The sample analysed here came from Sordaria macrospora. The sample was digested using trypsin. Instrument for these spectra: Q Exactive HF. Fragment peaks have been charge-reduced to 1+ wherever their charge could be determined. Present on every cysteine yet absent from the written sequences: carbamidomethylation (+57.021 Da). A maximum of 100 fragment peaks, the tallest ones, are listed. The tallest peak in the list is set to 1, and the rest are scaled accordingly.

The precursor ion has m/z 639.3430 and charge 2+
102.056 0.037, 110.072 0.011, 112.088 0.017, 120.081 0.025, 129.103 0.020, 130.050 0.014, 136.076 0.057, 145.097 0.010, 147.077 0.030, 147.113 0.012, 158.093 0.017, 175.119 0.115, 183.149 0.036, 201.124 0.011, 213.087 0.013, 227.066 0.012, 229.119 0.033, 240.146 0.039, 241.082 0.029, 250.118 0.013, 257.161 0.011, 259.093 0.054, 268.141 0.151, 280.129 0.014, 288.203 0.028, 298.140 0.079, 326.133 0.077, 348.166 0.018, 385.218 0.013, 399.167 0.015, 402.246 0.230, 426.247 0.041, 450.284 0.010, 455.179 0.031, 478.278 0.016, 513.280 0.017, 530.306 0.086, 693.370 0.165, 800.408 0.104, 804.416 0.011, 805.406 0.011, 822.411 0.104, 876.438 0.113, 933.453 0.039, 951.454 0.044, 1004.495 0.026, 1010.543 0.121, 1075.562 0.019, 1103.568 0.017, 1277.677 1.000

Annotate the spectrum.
{"175.119": "y1 +R", "402.246": "y4 +GAV", "800.408": "y7 +PWD", "1010.543": "y9 +PI", "268.141": "b2 +(-17.03)-QR", "478.278": "b4 +PI", "876.438": "b7 +PWD", "933.453": "b8 +G", "1004.495": "b9 +A", "1103.568": "b10 +V", "158.093": "y1-NH3", "257.161": "y2-NH3", "385.218": "y4-NH3", "348.166": "b3-NH3", "240.146": "a2", "450.284": "a4", "1277.677": "precursor", "399.167": "PWD internal", "112.088": "imm R-NH3"}

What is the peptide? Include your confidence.
#1 (-17.03)-QRPIPWDGAVR (confidence 0.99)